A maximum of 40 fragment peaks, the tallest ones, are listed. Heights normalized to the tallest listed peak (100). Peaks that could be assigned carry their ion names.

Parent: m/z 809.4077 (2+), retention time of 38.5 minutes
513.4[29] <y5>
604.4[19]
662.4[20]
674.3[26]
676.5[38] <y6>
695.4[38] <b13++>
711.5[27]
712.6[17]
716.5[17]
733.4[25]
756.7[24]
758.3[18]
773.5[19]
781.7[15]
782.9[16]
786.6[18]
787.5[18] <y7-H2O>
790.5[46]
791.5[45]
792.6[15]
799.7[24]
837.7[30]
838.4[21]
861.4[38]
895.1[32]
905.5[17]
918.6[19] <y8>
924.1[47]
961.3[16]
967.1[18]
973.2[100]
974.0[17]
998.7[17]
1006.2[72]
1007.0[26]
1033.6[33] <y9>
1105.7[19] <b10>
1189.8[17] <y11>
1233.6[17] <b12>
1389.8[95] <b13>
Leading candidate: VAEEGVDLEYGARPL
Confidence: very high
Modifications: none; Molecular formula: C71H112N18O25; Calculated monoisotopic mass: 1616.8046 Da; Explained intensity: 28%; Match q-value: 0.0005; Precursor neutral mass: 1616.801 Da; Residues the ladder does not order: V1-E4, G5-V6, L8-E9, G11-A12, P14-L15

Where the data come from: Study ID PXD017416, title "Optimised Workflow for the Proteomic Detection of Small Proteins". Organism(s): Bacillus subtilis subsp. subtilis str. 168. The sample: strain: 168 trp+; material: cells (intracellular proteins); extract: Lys-C digest; method: LTQ Orbitrap Elite, CID. Tandem mass spectra were obtained by CID. Fragment tolerance: 0.5 m/z.